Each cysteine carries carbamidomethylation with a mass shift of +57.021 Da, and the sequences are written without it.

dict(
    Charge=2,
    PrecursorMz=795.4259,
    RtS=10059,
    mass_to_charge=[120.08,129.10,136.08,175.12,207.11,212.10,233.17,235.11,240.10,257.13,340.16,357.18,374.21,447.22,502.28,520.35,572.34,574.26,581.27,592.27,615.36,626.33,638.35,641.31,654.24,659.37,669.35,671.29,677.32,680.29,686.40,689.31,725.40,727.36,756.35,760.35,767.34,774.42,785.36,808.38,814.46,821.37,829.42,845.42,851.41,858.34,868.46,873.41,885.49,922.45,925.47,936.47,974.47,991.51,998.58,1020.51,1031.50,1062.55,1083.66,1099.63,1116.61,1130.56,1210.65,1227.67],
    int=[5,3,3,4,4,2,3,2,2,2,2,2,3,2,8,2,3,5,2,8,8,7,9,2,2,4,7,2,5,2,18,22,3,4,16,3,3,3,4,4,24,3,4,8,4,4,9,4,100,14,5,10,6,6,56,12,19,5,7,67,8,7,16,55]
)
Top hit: SFQQTIAQALQAQR (very strong, 99%)
Modified residues: none
Theoretical neutral mass: 1588.8322 Da
Mass error: +3.2 ppm
Matched intensity: 61%
Cleavages seen: 11 of 13
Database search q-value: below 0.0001
Organism: Toxoplasma gondii
Order taken from the database: S1-F2, A12-Q13
Explained peaks:
- y8, 885.49
- y10, 1099.63
- y9, 998.58
- y11, 1227.67
- y7, 814.46
- y6, 686.40
- y11-NH3, 1210.65
- y8-NH3, 868.46
- y4, 502.28
- b5, 592.27
- y5, 615.36
- b5-H2O, 574.26
- imm. F, 120.08
- y1, 175.12
- a2, 207.11
- y3, 374.21
- int QQ, 257.13
- b2, 235.11

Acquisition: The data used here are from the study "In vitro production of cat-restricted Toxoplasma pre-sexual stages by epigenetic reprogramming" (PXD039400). The study's record names Homo sapiens and Toxoplasma gondii RH. Enzymatic digestion was performed using trypsin. These spectra were measured on Q Exactive HF.